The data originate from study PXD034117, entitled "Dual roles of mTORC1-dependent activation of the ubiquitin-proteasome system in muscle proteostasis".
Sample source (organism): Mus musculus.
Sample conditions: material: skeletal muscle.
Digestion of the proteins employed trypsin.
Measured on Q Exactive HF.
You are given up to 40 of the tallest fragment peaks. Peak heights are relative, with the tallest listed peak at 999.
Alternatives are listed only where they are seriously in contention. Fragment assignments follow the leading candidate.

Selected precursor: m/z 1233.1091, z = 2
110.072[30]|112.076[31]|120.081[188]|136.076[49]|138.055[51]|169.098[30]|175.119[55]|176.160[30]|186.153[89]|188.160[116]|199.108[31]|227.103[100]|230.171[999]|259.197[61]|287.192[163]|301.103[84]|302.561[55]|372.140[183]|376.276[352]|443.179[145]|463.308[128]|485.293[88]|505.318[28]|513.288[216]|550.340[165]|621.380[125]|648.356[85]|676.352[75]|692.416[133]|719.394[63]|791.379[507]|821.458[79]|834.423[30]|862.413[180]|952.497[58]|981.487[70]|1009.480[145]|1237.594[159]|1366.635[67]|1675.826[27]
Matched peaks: 120.081 imm F | 136.076 imm Y | 199.108 PE-CO internal | 227.103 PE internal | 230.171 intact tag | 259.197 a1 | 287.192 b1 | 376.276 y1 | 463.308 y2 | 485.293 a3 | 513.288 b3 | 550.340 y3 | 621.380 y4 | 648.356 a4 | 676.352 b4 | 692.416 y5 | 791.379 b5 | 821.458 y6 | 834.423 a6 | 862.413 b6 | 952.497 y7 | 981.487 a7 | 1009.480 b7 | 1237.594 b9 | 1366.635 b10
Peptide matches:
1) [TMT6plex]-GPEYDAFLDEFMEAASSK[TMT6plex]	99%
Modified residues: a TMT 6/10/11-plex tag on the N-terminus and a TMT 6/10/11-plex tag on K18 | Monoisotopic mass: 2464.1874 Da | Precursor mass error: +6.6 ppm | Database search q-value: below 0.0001 | Residues whose order the peaks leave open: P2-E3, L8-D9